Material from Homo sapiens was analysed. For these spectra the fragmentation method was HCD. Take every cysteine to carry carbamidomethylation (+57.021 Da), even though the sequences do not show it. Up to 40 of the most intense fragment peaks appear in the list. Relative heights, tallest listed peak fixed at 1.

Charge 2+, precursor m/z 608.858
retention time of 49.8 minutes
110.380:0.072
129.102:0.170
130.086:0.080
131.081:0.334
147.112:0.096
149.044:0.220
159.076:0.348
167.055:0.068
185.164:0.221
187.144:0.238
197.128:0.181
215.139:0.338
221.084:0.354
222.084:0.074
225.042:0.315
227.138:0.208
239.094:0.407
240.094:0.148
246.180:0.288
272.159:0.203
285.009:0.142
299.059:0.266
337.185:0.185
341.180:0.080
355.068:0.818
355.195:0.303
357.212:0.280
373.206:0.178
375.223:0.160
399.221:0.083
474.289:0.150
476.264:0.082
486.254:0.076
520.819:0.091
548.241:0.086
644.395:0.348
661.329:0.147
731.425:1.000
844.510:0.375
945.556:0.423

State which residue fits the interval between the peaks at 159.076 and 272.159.
Here the gap is 113.083, a match for leucine or isoleucine (L/I) with its residue mass of 113.084.

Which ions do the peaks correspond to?
147.11 y1 | 246.18 y2 | 375.22 y3 | 474.29 y4 | 644.40 y6 | 731.43 y7 | 844.51 y8 | 945.56 y9 | 159.08 b2 | 272.16 b3 | 373.21 b4 | 129.10 y1-H2O | 130.09 y1-NH3 | 357.21 y3-H2O | 520.82 y10-H2O 2+ | 355.20 b4-H2O | 131.08 a2 | 187.14 internal-LT-CO | 197.13 internal-LT-H2O | 215.14 internal-LT | 399.22 internal-GLVE

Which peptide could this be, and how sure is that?
SALTLSGLVEVK
Match probability: 0.99

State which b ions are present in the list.
b2, b3 and b4.

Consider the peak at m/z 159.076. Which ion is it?
Identity of m/z 159.076: b2 - the first 2 residues (SA), charge 1+.

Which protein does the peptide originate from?
Anamorsin (CIAPIN1, Q6FI81), residues 117 to 128.